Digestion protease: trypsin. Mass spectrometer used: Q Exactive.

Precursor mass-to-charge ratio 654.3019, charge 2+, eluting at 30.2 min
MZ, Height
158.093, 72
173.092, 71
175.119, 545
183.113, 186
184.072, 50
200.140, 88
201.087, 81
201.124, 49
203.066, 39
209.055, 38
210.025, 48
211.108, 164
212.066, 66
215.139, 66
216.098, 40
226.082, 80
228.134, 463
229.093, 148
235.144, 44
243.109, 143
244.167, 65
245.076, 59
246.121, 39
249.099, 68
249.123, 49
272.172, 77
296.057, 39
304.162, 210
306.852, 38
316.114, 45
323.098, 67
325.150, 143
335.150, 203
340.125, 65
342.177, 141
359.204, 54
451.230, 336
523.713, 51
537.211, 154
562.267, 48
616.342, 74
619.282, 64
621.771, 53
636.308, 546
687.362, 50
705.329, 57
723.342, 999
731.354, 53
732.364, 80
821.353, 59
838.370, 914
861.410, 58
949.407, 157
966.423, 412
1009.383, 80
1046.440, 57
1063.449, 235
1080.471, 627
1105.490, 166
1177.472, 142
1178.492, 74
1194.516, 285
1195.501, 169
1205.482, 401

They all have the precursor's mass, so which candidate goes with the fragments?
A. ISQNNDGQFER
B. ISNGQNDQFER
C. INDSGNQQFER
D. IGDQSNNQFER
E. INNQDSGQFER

E, namely INNQDSGQFER. Series b and y, matched ions: 6 for A, 5 for B, 6 for C, 4 for D and 11 for E.

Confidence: 0.95
Peaks accounted for: 158.093 -> y1-NH3, 175.119 -> y1, 200.140 -> a2, 203.066 -> internal DS, 211.108 -> b2-NH3, 228.134 -> b2, 229.093 -> internal NN, 243.109 -> internal NQ, 304.162 -> y2, 325.150 -> b3-NH3, 342.177 -> b3, 451.230 -> y3, 562.267 -> y4-NH3, 619.282 -> y5-NH3, 636.308 -> y5, 705.329 -> y6-H2O, 723.342 -> y6, 838.370 -> y7, 949.407 -> y8-NH3, 966.423 -> y8, 1063.449 -> y9-NH3, 1080.471 -> y9, 1194.516 -> y10